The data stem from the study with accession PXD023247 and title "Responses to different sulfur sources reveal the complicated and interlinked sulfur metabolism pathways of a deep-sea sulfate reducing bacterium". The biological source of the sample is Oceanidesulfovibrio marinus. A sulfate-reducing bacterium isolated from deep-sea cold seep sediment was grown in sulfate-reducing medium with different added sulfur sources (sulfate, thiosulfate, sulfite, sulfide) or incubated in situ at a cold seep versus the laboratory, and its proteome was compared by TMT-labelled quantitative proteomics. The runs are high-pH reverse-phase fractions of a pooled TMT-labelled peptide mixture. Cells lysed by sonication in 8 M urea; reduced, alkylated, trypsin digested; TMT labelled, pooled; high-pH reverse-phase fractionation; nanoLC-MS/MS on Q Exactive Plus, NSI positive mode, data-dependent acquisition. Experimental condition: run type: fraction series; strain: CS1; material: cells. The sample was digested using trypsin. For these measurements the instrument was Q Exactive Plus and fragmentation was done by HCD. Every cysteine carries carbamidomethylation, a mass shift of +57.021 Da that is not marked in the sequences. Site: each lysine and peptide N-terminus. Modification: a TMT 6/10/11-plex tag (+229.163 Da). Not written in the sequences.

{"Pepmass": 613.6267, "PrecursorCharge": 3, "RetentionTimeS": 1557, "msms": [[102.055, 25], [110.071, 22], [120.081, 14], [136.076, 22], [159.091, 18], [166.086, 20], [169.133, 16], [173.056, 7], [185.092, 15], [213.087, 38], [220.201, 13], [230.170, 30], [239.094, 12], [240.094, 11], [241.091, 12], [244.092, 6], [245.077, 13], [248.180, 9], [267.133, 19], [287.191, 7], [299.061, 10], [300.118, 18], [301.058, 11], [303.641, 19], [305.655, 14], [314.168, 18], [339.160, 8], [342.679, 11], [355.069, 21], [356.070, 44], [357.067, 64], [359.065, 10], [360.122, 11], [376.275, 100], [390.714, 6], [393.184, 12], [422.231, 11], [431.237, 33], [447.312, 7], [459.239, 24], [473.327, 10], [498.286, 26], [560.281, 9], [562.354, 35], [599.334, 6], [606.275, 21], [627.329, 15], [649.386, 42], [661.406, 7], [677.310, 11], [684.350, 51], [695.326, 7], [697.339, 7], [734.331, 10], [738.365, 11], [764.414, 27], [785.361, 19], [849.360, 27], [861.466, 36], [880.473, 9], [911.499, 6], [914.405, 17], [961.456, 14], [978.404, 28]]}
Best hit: NDM[+15.9949]AGDEPDSWK
ID confidence: 0.99
Chemical formula: C72[13C]8H121N17[15N]2O28S | Precursor error: +1.3 ppm | Share of listed intensity explained: 44% | Neutral mass: 1837.858 Da
Assignments: 102.055 imm(E); 159.091 imm(W); 230.170 tag ion; 244.092 internal-AGD; 300.118 internal-PDS; 376.275 y1; 422.231 y5-H2O++; 431.237 y5++; 459.239 b2; 562.354 y2; 606.275 b3; 649.386 y3; 677.310 b4; 734.331 b5; 764.414 y4; 785.361 b6-CH4SO; 849.360 b6; 861.466 y5; 914.405 b7-CH4SO; 978.404 b7